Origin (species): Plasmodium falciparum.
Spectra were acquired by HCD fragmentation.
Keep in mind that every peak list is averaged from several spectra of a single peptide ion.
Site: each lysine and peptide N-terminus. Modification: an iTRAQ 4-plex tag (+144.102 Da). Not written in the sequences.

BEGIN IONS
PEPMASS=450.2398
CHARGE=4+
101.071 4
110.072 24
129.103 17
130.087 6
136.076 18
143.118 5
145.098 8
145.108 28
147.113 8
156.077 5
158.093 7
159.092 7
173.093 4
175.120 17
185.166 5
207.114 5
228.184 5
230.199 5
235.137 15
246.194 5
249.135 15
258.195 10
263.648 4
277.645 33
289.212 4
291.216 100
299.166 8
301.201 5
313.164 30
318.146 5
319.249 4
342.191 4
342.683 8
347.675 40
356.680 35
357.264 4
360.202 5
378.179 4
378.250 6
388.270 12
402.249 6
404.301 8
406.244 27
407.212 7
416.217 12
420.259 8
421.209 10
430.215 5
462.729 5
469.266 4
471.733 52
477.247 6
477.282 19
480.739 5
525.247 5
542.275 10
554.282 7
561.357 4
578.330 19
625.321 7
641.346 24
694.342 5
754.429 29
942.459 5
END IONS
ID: AGSHGASFTFLTADK
Assignment confidence: secure, 99%
Other possibilities: none in contention
Modifications: only the fixed ones
Elemental formula: C75[13C]6H124N20[15N]2O24
Calculated monoisotopic mass: 1796.9301 Da
Share of listed intensity explained: 59%
Bond coverage: 11 of 14
Annotation: 110.072 = immonium H, 145.098 = int TA-CO, 145.108 = whole tag, 173.093 = int TA, 249.135 = b4^2+, 277.645 = b5^2+, 291.216 = y1, 313.164 = b6^2+, 342.191 = b3-H2O, 347.675 = b7-H2O^2+, 356.680 = b7^2+, 360.202 = b3, 406.244 = y2, 421.209 = b8-H2O^2+, 430.215 = b8^2+, 471.733 = b9-H2O^2+, 477.282 = y3, 480.739 = b9^2+, 554.282 = b5, 578.330 = y4, 625.321 = b6, 694.342 = b7-H2O, 942.459 = b9-H2O